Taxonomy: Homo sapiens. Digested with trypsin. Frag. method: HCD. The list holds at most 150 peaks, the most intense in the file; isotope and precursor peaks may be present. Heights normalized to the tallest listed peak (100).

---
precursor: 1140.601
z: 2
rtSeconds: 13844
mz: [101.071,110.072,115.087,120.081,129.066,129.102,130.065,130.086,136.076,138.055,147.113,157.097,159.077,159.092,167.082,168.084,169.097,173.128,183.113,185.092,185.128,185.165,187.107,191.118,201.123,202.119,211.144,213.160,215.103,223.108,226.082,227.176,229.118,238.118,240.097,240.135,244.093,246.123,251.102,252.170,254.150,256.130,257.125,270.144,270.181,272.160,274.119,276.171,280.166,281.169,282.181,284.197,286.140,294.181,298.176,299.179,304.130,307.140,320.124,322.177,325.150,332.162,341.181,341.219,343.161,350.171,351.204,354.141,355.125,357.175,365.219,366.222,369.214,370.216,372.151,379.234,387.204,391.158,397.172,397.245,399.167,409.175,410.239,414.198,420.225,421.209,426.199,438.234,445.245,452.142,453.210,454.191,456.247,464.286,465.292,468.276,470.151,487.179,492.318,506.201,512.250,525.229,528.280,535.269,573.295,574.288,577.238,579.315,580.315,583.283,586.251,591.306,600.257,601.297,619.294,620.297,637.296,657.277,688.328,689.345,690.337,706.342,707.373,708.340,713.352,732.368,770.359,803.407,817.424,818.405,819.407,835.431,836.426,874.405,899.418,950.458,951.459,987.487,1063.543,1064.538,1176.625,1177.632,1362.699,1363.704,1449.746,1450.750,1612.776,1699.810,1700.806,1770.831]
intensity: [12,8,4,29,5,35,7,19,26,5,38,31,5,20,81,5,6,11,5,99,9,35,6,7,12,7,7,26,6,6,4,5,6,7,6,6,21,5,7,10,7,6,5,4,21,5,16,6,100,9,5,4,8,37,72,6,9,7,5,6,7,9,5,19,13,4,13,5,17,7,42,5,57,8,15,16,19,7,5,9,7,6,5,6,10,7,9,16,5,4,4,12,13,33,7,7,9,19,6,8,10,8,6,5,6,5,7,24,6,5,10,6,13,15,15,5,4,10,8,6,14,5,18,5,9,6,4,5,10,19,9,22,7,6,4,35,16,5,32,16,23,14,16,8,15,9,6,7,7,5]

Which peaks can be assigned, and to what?
| m/z | ion |
|---|---|
| 147.113 | y1 |
| 294.181 | y2 |
| 365.219 | y3 |
| 464.286 | y4 |
| 579.315 | y5 |
| 707.373 | y6 |
| 835.431 | y7 |
| 950.458 | y8 |
| 1063.543 | y9 |
| 1176.625 | y10 |
| 1362.699 | y11 |
| 1449.746 | y12 |
| 213.160 | b2 |
| 397.245 | b4 |
| 129.102 | y1-H2O |
| 130.086 | y1-NH3 |
| 276.171 | y2-H2O |
| 817.424 | y7-H2O |
| 818.405 | y7-NH3 |
| 379.234 | b4-H2O |
| 492.318 | b5-H2O |
| 185.165 | a2 |
| 254.150 | SIA-H2O internal |
| 272.160 | SIA internal |
| 280.166 | LPS-H2O internal |
| 286.140 | DVA internal |
| 298.176 | LPS internal |
| 343.161 | QDV internal |
| 357.175 | LDQ internal |
| 369.214 | PSIA internal |
| 372.151 | DQQ internal |
| 387.204 | SWL internal |
| 409.175 | ASYS internal |
| 414.198 | QDVA internal |
| 456.247 | PSIAS internal |
| 487.179 | DQQD internal |
| 528.280 | WLLD internal |
| 101.071 | immonium Q |
| 120.081 | immonium F |
| 136.076 | immonium Y |
| 159.092 | immonium W |
| 281.169 | LPS-H2O internal 13C |
| 299.179 | LPS internal 13C |
| 366.222 | y3 13C |
| 370.216 | PSIA internal 13C |
| 465.292 | y4 13C |
| 580.315 | y5 13C |
| 819.407 | y7-NH3 13C |
| 951.459 | y8 13C |
| 1064.538 | y9 13C |
| 1177.632 | y10 13C |
| 1363.704 | y11 13C |
| 1450.750 | y12 13C |

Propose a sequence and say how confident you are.
#1 VLPSIASYSWLLDQQDVAFK: 99%

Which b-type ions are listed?
b2 and b4.

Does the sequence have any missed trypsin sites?
Missed cleavages: none.

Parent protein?
Cis-aconitate decarboxylase (ACOD1, A6NK06), residues 253 to 272.